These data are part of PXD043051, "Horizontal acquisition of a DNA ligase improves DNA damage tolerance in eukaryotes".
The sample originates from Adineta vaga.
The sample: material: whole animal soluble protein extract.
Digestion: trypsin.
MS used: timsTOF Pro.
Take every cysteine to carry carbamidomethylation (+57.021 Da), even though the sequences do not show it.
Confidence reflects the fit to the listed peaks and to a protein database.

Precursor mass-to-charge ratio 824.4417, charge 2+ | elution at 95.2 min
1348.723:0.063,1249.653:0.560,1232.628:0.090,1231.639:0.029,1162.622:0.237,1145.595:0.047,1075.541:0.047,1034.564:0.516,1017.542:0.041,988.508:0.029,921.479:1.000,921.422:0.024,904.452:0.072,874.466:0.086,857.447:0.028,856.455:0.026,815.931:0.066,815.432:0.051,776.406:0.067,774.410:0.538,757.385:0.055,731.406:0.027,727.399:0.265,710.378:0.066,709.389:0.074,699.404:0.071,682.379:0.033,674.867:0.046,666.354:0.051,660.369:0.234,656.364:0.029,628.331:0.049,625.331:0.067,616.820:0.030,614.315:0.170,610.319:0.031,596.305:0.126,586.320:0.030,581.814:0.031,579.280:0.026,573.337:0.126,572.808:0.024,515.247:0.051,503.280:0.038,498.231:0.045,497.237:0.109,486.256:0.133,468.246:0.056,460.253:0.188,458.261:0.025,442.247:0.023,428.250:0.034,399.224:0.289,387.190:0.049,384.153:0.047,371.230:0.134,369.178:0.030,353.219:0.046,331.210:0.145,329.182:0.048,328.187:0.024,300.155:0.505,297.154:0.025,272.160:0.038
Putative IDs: unassigned